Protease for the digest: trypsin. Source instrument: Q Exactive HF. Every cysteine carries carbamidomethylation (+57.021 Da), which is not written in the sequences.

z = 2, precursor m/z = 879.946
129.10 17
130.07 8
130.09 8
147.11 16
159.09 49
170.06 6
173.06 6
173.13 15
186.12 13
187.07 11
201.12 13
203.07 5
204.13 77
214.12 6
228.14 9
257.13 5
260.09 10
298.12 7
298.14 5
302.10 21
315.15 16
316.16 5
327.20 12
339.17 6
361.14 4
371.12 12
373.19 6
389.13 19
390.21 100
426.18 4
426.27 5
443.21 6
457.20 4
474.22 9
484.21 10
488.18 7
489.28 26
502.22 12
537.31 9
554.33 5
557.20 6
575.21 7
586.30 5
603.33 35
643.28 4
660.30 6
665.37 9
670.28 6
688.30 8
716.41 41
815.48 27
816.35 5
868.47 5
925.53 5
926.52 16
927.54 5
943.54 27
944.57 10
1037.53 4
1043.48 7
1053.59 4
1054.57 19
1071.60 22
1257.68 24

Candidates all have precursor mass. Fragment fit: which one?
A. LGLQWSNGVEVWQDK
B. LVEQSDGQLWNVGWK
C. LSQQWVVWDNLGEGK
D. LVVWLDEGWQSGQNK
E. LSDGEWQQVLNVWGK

Candidate E, LSDGEWQQVLNVWGK.

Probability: 99%
Marked peaks:
147.11 → y1
204.13 → y2
390.21 → y3
489.28 → y4
603.33 → y5
716.41 → y6
815.48 → y7
943.54 → y8
1071.60 → y9
1257.68 → y10
201.12 → b2
502.22 → b5
688.30 → b6
816.35 → b7
1043.48 → b9
129.10 → y1-H2O
130.09 → y1-NH3
186.12 → y2-H2O
586.30 → y5-NH3
926.52 → y8-NH3
1054.57 → y9-NH3
298.14 → b3-H2O
484.21 → b5-H2O
670.28 → b6-H2O
173.13 → a2
474.22 → a5
660.30 → a6
173.06 → internal DG
187.07 → internal GE
203.07 → internal SD
214.12 → internal NV
228.14 → internal QV
257.13 → internal QQ
260.09 → internal SDG
302.10 → internal DGE
315.15 → internal WQ
327.20 → internal VLN
389.13 → internal SDGE
426.27 → internal VLNV
443.21 → internal WQQ
488.18 → internal DGEW
159.09 → W immonium